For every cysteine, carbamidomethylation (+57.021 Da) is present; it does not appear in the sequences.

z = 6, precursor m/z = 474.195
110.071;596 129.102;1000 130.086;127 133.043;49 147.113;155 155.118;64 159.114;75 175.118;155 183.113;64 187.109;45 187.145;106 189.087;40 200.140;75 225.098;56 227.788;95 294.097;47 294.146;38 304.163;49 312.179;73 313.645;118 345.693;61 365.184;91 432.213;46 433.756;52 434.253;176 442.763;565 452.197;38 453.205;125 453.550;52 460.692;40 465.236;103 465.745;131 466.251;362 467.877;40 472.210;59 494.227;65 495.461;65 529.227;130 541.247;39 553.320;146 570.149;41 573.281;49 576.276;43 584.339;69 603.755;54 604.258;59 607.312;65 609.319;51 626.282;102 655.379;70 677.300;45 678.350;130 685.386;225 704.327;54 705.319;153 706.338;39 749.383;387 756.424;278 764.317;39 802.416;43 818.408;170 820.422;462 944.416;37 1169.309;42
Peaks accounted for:
y1: 175.118
y2: 312.179
y3: 472.210
y4: 529.227
y5: 626.282
y5^2: 313.645
y14^2: 764.317
b5^2: 294.097
a1: 133.043
imm. H: 110.071
Ranking: {"CSHSDASVASHSSTESEHSGSSPGCHR": "good"}
Calculated monoisotopic mass: 2839.1270 Da; Matched intensity: 17%; Bonds covered: 7 of 26; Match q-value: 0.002; Source protein: Dynamin-binding protein (Dnmbp, Q6TXD4); Residues: 1353-1379
Another precursor seems to contribute: KAAALEAM[Oxidation]K/2 at m/z 474.76, with y1 147.113, b2 200.140, y2 294.146, y3 365.184, y4 494.227, b6 584.339, y5 607.312, b7 655.379, y6 678.350, y7 749.383, b8 802.416, y8 820.422

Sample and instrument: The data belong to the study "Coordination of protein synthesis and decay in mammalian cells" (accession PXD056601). The sample was sourced from Mus musculus. Protease for the digest: trypsin. The measurements used Orbitrap Exploris 480 as the mass spectrometer and HCD for fragmentation.